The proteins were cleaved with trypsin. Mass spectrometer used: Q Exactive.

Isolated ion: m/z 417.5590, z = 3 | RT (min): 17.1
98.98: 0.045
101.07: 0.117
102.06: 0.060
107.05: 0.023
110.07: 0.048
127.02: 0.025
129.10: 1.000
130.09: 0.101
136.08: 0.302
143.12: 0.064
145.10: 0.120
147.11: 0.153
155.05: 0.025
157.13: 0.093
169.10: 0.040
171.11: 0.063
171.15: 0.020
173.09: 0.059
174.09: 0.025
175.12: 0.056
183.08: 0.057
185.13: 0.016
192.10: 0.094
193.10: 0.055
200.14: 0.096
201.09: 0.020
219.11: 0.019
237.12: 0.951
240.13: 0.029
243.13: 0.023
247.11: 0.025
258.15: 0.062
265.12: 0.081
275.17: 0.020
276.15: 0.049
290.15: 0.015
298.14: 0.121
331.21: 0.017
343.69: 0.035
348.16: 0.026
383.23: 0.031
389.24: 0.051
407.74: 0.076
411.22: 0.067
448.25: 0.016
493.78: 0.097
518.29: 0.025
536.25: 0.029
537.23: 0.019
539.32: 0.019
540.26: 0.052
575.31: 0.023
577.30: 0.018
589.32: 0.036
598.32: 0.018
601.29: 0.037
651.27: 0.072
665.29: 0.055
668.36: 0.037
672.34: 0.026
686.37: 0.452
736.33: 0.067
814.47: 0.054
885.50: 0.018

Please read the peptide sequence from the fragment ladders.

The precursor sits at m/z 417.5590 with charge 3+, so the neutral mass is 1249.655 Da.

Take water plus a proton (19.018) as the start and read the y series from the C-terminus:
y1 147.11: +128.09 = K
y2 276.15: +129.04 = E
y3 389.24: +113.09 = L/I
y4 518.29: +129.05 = E
y5 589.32: +71.03 = A
y6 686.37: +97.05 = P
y7 814.47: +128.10 = K
y8 885.50: +71.03 = A
Last y -> MH+ (whole peptide): 365.16 = a gap of unknown composition

Result: [gap 365.16]AKPAELEK, incomplete where a mass is shown. L = Leu or Ile.

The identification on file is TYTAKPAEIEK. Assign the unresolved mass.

365.16 Da is TYT, whose residues add up to 365.159.
Total: 1249.655 Da calculated, 1249.655 Da from the precursor.

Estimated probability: 0.99
Fragment annotation: 102.06 imm. E, 129.10 y1-H2O, 130.09 y1-NH3, 136.08 imm. Y, 145.10 internal-TA-CO, 147.11 y1, 169.10 internal-PA, 173.09 internal-TA, 183.08 internal-AE-H2O, 200.14 internal-AK, 201.09 internal-AE, 237.12 a2, 243.13 internal-EI, 247.11 b2-H2O, 258.15 y2-H2O, 265.12 b2, 276.15 y2, 298.14 internal-PAE, 343.69 y6++, 348.16 b3-H2O, 389.24 y3, 407.74 y7++, 411.22 internal-PAEI, 493.78 y9++, 518.29 y4, 540.26 internal-PAEIE, 575.31 y10++, 589.32 y5, 668.36 y6-H2O, 686.37 y6, 814.47 y7, 885.50 y8